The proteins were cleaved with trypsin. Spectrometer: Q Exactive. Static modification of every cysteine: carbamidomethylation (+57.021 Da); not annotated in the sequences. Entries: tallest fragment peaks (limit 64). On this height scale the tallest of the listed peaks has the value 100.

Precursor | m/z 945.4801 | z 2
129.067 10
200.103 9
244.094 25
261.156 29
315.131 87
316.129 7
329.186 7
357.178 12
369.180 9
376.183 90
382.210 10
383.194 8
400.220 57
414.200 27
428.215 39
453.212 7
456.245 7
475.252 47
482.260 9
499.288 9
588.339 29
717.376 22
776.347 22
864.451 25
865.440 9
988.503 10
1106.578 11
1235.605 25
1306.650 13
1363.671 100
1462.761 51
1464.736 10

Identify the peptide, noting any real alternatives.
AGADIVGAEELFEIVN[Deamidated]GGK
ID confidence: 99%

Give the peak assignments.
261.156 y3, 376.183 y4, 475.252 y5, 588.339 y6, 717.376 y7, 864.451 y8, 1106.578 y10, 1235.605 y11, 1306.650 y12, 1363.671 y13, 1462.761 y14, 129.067 b2, 200.103 b3, 315.131 b4, 428.215 b5, 400.220 a5, 244.094 GAD internal, 357.178 GADI internal

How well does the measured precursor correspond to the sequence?
Theory gives m/z 945.4782; the error is then +2.0 ppm.

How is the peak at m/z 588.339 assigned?
m/z 588.339, ion y6, the last 6 residues (IVNGGK), charge 1+.